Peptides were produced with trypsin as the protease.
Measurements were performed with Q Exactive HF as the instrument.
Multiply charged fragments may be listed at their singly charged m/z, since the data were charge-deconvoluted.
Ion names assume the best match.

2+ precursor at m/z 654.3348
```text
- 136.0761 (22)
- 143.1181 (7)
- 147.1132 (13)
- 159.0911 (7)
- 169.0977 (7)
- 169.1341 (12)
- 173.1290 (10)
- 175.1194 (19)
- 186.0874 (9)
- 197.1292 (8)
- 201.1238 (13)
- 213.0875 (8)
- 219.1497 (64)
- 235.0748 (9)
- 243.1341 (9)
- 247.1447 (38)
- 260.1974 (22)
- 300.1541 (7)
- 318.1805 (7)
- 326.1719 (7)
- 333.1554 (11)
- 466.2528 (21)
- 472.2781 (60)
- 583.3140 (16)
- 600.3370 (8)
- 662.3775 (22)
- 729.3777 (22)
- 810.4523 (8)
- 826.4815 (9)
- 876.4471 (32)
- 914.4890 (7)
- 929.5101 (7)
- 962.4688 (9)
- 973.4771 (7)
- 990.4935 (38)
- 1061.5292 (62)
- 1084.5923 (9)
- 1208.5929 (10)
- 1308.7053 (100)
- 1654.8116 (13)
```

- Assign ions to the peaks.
  147.1132 (y1), 186.0874 (AN internal), 213.0875 (PD internal), 219.1497 (a2), 247.1447 (b2), 260.1974 (y2), 318.1805 (b3), 326.1719 (PDL internal), 333.1554 (FAN internal), 472.2781 (y4), 583.3140 (y5-NH3), 600.3370 (y5), 729.3777 (y6), 876.4471 (y7), 990.4935 (y8), 1061.5292 (y9), 1208.5929 (y10)

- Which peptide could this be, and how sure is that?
  VFANFEQPDLK (prob. 99%)

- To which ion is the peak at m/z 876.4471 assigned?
  The ion at m/z 876.4471 is y7, corresponding to the last 7 residues (FEQPDLK), charge 1+.